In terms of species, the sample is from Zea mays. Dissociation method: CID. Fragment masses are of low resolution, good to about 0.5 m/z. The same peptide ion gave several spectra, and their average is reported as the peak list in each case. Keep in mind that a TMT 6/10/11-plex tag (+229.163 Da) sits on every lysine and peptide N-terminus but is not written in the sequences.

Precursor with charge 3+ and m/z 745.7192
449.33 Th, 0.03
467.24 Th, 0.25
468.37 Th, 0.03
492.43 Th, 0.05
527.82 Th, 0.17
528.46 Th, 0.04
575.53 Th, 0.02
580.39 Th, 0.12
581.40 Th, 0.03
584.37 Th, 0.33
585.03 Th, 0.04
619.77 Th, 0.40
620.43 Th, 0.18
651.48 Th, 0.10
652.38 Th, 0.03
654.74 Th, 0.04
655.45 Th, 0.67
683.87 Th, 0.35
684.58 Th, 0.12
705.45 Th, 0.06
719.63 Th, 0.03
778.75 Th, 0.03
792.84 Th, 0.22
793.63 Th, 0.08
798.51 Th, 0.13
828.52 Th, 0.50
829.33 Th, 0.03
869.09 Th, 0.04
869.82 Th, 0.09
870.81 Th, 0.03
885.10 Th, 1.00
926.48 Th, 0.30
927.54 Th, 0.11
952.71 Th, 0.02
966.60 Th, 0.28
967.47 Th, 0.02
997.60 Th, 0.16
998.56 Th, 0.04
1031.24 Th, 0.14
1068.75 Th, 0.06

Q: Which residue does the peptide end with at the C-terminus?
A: R = arginine.

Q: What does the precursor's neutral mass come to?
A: 2234.136 Da, i.e. (m/z − 1.00728) × 3.

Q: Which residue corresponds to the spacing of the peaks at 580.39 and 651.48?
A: The observed gap, 71.09, agrees with the residue mass of alanine (A), 71.04.

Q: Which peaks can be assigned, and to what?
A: 467.24: y3; 580.39: y4; 651.48: y5; 798.51: y6; 997.60: y9; 1068.75: y10; 492.43: b7 2+; 527.82: b8 2+; 584.37: b9 2+; 619.77: b10 2+; 683.87: b12 2+; 719.63: b13 2+; 792.84: b14 2+; 828.52: b15 2+; 885.10: b16 2+; 966.60: b17 2+; 1031.24: b18 2+; 449.33: y3-H2O; 575.53: b9-H2O 2+; 655.45: y13 2+ or b11 2+; 926.48: y8 or b6; 652.38: y5 M+1; 998.56: y9 M+1

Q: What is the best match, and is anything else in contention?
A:
* EHLGEMGALAAGAFALYER [very high]

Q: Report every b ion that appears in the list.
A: b7, b8, b9, b10, b12, b13, b14, b15, b16, b17 and b18.

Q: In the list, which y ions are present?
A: y3, y4, y5, y6, y9 and y10.

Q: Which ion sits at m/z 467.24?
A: Peak m/z 467.24 -> y3: the last 3 residues (YER), charge 1+.